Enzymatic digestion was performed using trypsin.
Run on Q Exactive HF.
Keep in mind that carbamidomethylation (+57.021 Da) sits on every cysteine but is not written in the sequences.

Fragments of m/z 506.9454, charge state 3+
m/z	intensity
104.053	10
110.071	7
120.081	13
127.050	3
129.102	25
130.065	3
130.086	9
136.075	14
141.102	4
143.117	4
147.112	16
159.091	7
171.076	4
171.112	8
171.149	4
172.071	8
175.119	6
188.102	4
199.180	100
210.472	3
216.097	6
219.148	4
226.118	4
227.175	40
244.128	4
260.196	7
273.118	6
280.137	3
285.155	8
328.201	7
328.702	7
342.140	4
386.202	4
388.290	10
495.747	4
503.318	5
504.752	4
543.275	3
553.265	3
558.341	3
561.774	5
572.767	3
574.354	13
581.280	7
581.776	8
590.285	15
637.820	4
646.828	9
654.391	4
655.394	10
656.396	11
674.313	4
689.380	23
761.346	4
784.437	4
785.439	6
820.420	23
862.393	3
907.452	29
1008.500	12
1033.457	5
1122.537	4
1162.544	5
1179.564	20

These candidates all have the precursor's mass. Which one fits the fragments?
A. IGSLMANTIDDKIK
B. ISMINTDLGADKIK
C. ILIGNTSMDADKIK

(C)
b and y ions matched: 5 for A, 5 for B and 16 for C.

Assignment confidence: 99%
Fragment annotation: 199.180 is a2, 227.175 is b2, 907.452 is y8, 129.102 is y1-H2O, 689.380 is y6, 820.420 is y7, 1179.564 is y11, 147.112 is y1, 590.285 is y11++, 574.354 is y5, 1008.500 is y9, 104.053 is imm(M), 388.290 is y3, 646.828 is y12++, 130.086 is y1-NH3, 171.112 is internal-IG, 285.155 is internal-IGN, 581.776 is y11-NH3++, 172.071 is internal-GN, 260.196 is y2, 581.280 is y11-H2O++, 216.097 is internal-NT, 273.118 is internal-GNT, 561.774 is y10++, 1162.544 is y11-NH3, 503.318 is y4, 1122.537 is y10, 244.128 is internal-DK, 143.117 is internal-IG-CO, 495.747 is y9-H2O++, 188.102 is internal-NT-CO, 637.820 is y12-H2O++, 504.752 is y9++, 386.202 is internal-IGNT, 553.265 is y10-NH3++